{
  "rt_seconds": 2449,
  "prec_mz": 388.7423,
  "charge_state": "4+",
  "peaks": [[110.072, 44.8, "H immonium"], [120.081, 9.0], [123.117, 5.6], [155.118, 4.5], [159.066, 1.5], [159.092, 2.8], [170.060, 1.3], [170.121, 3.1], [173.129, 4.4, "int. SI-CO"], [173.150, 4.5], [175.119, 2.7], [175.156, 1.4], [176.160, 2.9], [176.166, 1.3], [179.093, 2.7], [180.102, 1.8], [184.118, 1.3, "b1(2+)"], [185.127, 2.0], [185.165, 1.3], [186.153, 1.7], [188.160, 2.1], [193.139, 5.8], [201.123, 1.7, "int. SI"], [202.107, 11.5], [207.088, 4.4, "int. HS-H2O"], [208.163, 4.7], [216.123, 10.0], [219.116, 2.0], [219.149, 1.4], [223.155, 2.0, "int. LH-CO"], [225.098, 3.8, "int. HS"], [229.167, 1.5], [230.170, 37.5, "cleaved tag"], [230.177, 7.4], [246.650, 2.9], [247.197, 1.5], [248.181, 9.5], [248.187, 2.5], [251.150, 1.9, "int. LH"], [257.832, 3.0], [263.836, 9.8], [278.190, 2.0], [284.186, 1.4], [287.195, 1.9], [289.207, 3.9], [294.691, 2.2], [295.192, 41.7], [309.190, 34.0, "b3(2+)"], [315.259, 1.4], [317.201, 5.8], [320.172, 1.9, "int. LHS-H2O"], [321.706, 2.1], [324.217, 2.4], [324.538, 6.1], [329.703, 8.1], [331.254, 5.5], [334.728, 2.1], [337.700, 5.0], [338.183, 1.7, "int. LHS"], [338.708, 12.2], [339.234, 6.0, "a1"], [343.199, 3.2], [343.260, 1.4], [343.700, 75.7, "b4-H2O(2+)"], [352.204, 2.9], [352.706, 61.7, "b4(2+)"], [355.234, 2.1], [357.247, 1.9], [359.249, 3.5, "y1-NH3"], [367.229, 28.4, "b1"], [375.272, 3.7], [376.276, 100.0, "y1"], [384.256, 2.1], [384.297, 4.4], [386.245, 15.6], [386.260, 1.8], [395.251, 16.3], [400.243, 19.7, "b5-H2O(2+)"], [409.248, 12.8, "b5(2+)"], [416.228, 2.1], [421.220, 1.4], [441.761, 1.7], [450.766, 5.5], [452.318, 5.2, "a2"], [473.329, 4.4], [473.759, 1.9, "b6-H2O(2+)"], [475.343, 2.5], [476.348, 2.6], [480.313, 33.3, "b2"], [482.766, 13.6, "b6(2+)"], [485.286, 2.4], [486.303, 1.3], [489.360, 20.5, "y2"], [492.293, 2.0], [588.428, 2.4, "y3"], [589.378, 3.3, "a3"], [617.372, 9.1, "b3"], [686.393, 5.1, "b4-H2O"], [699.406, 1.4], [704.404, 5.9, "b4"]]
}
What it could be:
* [TMT6plex]-HLHSIM[Oxidation]VLK[TMT6plex], 99%
Molecular formula: C65[13C]8H124N16[15N]2O16S
Monoisotopic mass: 1550.9372 Da
Error: +1.8 ppm
Bonds covered: 8 of 8
Organism: Homo sapiens
Neutral mass: 1550.940 Da

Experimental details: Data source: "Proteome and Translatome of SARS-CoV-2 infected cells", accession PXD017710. Source species: Homo sapiens. Experimental condition: run type: fraction series; material: cells; fraction: 8. The proteins had been digested by trypsin. Recorded with HCD fragmentation (instrument: Q Exactive HF).